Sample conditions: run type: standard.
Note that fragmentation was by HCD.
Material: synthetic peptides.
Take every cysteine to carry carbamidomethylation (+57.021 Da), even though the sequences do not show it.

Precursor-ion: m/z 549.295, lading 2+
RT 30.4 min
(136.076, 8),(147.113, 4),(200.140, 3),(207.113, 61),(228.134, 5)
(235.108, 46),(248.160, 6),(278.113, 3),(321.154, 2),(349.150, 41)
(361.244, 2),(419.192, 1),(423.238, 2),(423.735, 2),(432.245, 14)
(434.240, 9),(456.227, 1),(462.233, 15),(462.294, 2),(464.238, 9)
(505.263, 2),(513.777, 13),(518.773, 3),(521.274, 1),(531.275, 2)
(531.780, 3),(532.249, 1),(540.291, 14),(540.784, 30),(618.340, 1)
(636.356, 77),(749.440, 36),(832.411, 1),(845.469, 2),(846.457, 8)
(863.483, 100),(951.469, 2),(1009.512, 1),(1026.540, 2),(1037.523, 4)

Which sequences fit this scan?
AYNLSSTLTK, 99%

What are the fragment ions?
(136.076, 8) Imm-Y,(147.113, 4) y1,(200.140, 3) NL-CO internal,(207.113, 61) a2,(228.134, 5) NL internal
(235.108, 46) b2,(248.160, 6) y2,(278.113, 3) YN internal,(321.154, 2) a3,(349.150, 41) b3
(361.244, 2) y3,(419.192, 1) ?,(423.238, 2) y8-H2O++,(423.735, 2) y8-NH3++,(432.245, 14) y8++
(434.240, 9) a4,(456.227, 1) ?,(462.233, 15) b4,(462.294, 2) y4,(464.238, 9) ?
(505.263, 2) y9-NH3++,(513.777, 13) y9++,(518.773, 3) ?,(521.274, 1) ?,(531.275, 2) ?
(531.780, 3) ?,(532.249, 1) ?,(540.291, 14) parent-H2O++,(540.784, 30) parent-NH3++,(618.340, 1) y6-H2O
(636.356, 77) y6,(749.440, 36) y7,(832.411, 1) ?,(845.469, 2) y8-H2O,(846.457, 8) y8-NH3
(863.483, 100) y8,(951.469, 2) b9,(1009.512, 1) y9-NH3,(1026.540, 2) y9,(1037.523, 4) ?

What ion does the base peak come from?
Identity of m/z 863.483: y8 - the last 8 residues (NLSSTLTK), charge 1+.

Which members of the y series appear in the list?
y1, y2, y3, y4, y6, y7, y8 and y9.